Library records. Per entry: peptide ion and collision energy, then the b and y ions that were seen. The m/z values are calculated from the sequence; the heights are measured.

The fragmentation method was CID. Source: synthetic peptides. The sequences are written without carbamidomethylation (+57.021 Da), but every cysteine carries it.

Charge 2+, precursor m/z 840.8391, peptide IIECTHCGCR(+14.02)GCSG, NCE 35
356.218   8 b3
380.123   3 y4
457.697   11 b7 2+
532.695   13 y9 2+
550.240   16 y5
583.218   23 y10 2+
617.296   14 b5
663.234   74 y11 2+
679.792   17 b11 2+
710.271   7 y6
727.755   79 y12 2+
754.355   56 b6
759.807   38 b12 2+
767.292   58 y7
784.297   43 y13 2+
803.323   3 b13 2+
914.386   32 b7
927.323   100 y8
1064.382   91 y9
1131.438   23 b9
1165.430   53 y10
1301.555   3 b10
1325.460   23 y11
1454.503   7 y12

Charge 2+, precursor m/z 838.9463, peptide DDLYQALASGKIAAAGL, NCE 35
260.160   5 y3
331.198   8 y4
344.145   4 b3
402.235   7 y5
507.209   3 b4
515.319   4 y6
581.791   1 b11 2+
585.846   1 y13 2+
635.267   7 b5
638.333   2 b12 2+
643.414   9 y7
667.377   3 y14 2+
673.851   11 b13 2+
700.435   42 y8
706.304   13 b6
709.370   50 b14 2+
723.919   2 y15 2+
744.888   100 b15 2+
773.399   71 b16 2+
781.433   9 y16 2+
787.467   38 y9
819.388   25 b7
858.504   28 y10
890.425   25 b8
971.588   11 y11
977.457   22 b9
1034.479   3 b10
1042.625   7 y12
1162.574   6 b11
1170.684   5 y13
1275.658   18 b12
1346.695   29 b13
1417.732   24 b14
1488.769   1 b15

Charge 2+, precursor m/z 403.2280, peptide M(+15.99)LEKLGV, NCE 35
118.086   2 y1
175.108   13 y2
261.127   24 b2
288.192   5 y3
344.689   6 b6 2+
390.169   12 b3
416.287   20 y4
518.264   5 b4
545.329   100 y5
631.348   15 b5
658.413   11 y6
688.370   15 b6

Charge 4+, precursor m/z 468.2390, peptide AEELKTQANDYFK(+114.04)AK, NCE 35
147.113   2 y1
201.087   22 b2
218.150   7 y2
230.648   3 y3 2+
304.182   15 y4 2+
330.130   4 b3
385.713   7 y5 2+
400.711   3 b7 2+
433.882   3 y10 3+
436.230   3 b8 2+
443.214   8 b4
460.288   42 y3
476.581   1 y11 3+
493.251   3 b9 2+
500.248   3 y7 2+
514.275   21 y12 3+
535.767   3 y8 2+
550.765   100 b10 2+
551.602   69 b13 3+
557.290   90 y13 3+
571.309   5 b5
575.281   4 b14 3+
599.796   2 y9 2+
600.304   9 y14 3+
607.356   37 y4
632.296   24 b11 2+
650.320   1 y10 2+
672.356   1 b6
705.830   3 b12 2+
714.367   3 y11 2+
770.420   3 y5
770.910   3 y12 2+
885.446   2 y6
1100.522   2 b10

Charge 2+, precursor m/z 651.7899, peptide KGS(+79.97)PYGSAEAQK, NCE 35
186.124   1 b2
275.171   3 y2
346.208   17 y3
353.122   13 b3
475.251   5 y4
546.288   5 y5
587.742   2 y11 2+
613.238   5 b5
633.320   9 y6
670.260   2 b6
690.342   16 y7
757.292   2 b7
828.329   3 b8
853.405   3 y8
950.458   100 y9
957.371   17 b9
1028.408   8 b10
1117.456   2 y10
1156.467   12 b11
1174.478   11 y11

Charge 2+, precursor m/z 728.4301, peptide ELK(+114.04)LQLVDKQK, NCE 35
243.134   5 b2
275.171   24 y2
309.184   7 y5 2+
403.266   97 y3
485.272   54 b3
486.298   6 y8 2+
518.293   74 y4
527.301   2 b8 2+
591.348   8 b9 2+
598.356   28 b4
607.367   87 y9 2+
617.362   45 y5
655.377   20 b10 2+
663.909   37 y10 2+
730.446   3 y6
839.499   13 b6
858.504   40 y7
938.567   24 b7
971.588   100 y8
1053.594   64 b8
1181.689   8 b9
1213.726   8 y9
1309.747   16 b10

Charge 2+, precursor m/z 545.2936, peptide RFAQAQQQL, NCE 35
260.160   8 y2
287.658   2 b5 2+
304.177   3 b2
351.688   5 b6 2+
375.214   11 b3
388.219   9 y3
415.717   16 b7 2+
479.746   100 b8 2+
503.272   27 b4
516.278   7 y4
574.310   20 b5
587.315   10 y5
702.368   41 b6
715.373   6 y6
786.410   2 y7
830.427   29 b7
958.485   2 b8

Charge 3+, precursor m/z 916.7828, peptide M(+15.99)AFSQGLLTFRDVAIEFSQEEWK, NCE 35
333.192   6 y2
366.148   12 b3
403.688   2 y6 2+
453.180   5 b4
462.235   4 y3
477.222   1 y7 2+
541.743   5 y8 2+
581.239   6 b5
591.277   12 y4
598.285   7 y9 2+
633.804   3 y10 2+
634.826   4 b11 2+
638.260   16 b6
683.338   5 y11 2+
692.340   17 b12 2+
719.336   19 y5
740.851   8 y12 2+
741.874   18 b13 2+
751.344   7 b7
777.393   32 b14 2+
806.368   35 y6
818.902   15 y13 2+
833.935   26 b15 2+
864.428   17 b8
892.436   29 y14 2+
898.456   83 b16 2+
942.960   42 y15 2+
953.436   44 y7
965.476   7 b9
971.990   17 b17 2+
999.502   31 y16 2+
1015.506   13 b18 2+
1056.044   10 y17 2+
1079.536   16 b19 2+
1082.479   73 y8
1084.555   65 y18 2+
1112.544   7 b10
1144.057   27 b20 2+
1148.584   24 y19 2+
1192.100   100 y20 2+
1195.563   39 y9
1208.578   25 b21 2+
1265.634   79 y21 2+
1266.600   57 y10
1268.646   7 b11
1301.153   8 y22 2+
1301.618   35 b22 2+
1365.668   6 y11
1480.695   2 y12
1482.741   3 b13
1553.778   4 b14
1666.862   4 b15

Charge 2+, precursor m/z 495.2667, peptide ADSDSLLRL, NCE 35
187.071   13 b2
274.103   4 b3
288.203   42 y2
389.130   11 b4
401.287   36 y3
402.235   18 y7 2+
429.719   100 b8 2+
459.748   9 y8 2+
476.162   8 b5
514.371   17 y4
589.246   15 b6
601.403   26 y5
702.330   20 b7
716.430   9 y6
803.462   34 y7
858.432   31 b8
918.489   1 y8

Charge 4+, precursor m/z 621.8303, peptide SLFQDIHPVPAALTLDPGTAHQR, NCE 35
201.123   2 b2
383.701   9 y7 2+
483.260   4 y14 3+
519.274   1 b9 2+
548.281   2 y10 2+
594.320   2 y17 3+
632.015   2 y18 3+
670.357   2 y19 3+
713.043   12 y20 3+
724.386   3 y14 2+
762.066   100 y21 3+
766.395   2 y7
822.447   1 y16 2+

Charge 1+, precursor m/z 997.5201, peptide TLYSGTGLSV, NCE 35
476.271   9 y5
533.293   19 y6
620.325   41 y7
623.304   12 b6
680.325   9 b7
783.388   66 y8
793.409   100 b8
880.441   59 b9

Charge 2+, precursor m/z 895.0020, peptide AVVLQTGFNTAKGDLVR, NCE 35
383.265   14 b4
387.271   64 y3
430.253   14 y8 2+
502.298   7 y4
511.324   14 b5
559.320   50 y5
589.320   29 y11 2+
612.372   14 b6
615.846   14 b12 2+
639.844   21 y12 2+
644.356   7 b13 2+
687.415   43 y6
701.870   14 b14 2+
703.873   14 y13 2+
758.452   57 y7
760.415   86 y14 2+
807.946   29 b16 2+
809.949   93 y15 2+
816.461   29 b8
859.500   100 y8
930.504   21 b9
973.543   64 y9
1031.552   29 b10
1120.611   57 y10
1177.632   86 y11
1230.684   21 b12
1278.680   93 y12
1402.733   50 b14
1406.739   36 y13
1519.823   14 y14
1614.885   21 b16

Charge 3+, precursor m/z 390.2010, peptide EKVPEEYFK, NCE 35
147.113   10 y1
227.637   14 b4 2+
229.126   10 y3 2+
294.181   33 y2
356.679   19 b6 2+
357.213   5 b3
406.695   14 y6 2+
457.245   100 y3
586.287   86 y4